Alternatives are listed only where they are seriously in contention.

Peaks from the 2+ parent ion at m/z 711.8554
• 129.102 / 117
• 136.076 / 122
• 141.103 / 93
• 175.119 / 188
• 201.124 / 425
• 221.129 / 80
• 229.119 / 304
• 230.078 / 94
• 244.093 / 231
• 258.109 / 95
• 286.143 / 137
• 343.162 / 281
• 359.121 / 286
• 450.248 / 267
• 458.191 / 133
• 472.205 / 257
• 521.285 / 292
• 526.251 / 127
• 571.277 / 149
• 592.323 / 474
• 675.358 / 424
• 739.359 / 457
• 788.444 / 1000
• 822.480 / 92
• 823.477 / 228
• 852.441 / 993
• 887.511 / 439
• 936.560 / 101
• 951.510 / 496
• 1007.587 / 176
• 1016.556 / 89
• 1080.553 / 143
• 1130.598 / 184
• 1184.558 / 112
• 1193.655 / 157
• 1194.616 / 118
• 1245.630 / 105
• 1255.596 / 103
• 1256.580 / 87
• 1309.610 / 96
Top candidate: IDNEVLM(+15.99)AAFQR
How sure: 0.99
Elemental formula: C61H99N17O20S
Error: -0.7 ppm
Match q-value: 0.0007
From protein: Protein mono-ADP-ribosyltransferase PARP9 (PARP9, Q8IXQ6)
Location: 674-685
Peak identities:
* 175.12 = y1
* 450.25 = y3
* 521.29 = y4
* 592.32 = y5
* 739.36 = y6
* 852.44 = y7
* 951.51 = y8
* 1080.55 = y9
* 229.12 = b2
* 343.16 = b3
* 472.21 = b4
* 571.28 = b5
* 675.36 = y6-CH4SO
* 788.44 = y7-CH4SO
* 887.51 = y8-CH4SO
* 1016.56 = y9-CH4SO
* 1130.60 = y10-CH4SO
* 1245.63 = y11-CH4SO
* 201.12 = a2
* 230.08 = DN internal
* 244.09 = NE internal
* 359.12 = DNE internal
* 458.19 = DNEV internal

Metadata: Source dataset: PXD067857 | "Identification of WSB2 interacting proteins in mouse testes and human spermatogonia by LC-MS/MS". Species listed for the study: Homo sapiens and Mus musculus. Conditions of this sample: material: spermatogonia cell line lysate; treatment: anti-WSB2 pull-down. Digestion: trypsin. The data come from Orbitrap Fusion Lumos. Fragments with a clear isotope pattern were recalculated as singly charged ions.